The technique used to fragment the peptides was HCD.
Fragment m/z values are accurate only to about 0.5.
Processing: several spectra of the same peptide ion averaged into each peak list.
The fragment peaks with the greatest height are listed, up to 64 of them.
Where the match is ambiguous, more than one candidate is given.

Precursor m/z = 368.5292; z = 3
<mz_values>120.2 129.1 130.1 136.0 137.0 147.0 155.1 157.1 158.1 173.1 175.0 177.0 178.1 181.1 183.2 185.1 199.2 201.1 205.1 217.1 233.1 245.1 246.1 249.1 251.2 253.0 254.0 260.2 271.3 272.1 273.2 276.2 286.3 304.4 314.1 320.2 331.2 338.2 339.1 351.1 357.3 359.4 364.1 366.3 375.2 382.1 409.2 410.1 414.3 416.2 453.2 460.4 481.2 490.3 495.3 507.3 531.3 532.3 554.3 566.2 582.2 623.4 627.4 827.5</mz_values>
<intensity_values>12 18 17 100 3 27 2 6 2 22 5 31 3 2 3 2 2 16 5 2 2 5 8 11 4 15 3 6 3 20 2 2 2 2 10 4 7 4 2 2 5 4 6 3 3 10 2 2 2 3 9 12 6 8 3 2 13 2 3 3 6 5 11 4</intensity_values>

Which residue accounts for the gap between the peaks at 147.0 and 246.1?
The match is valine (V): gap 99.1, residue mass 99.1.

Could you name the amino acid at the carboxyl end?
Residue: lysine (K).

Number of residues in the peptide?
9 residues in total.

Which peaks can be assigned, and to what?
y1 = 147.0 | y2 = 246.1 | y3 = 375.2 | y4 = 490.3 | y5 = 627.4 | y5^2 = 314.1 | y7 = 827.5 | y7^2 = 414.3 | b3 = 364.1 | y1-H2O = 129.1 | a2 = 249.1 | imm(Y) = 136.0

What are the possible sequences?
YLSLHDEVK, 99%

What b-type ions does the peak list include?
b3.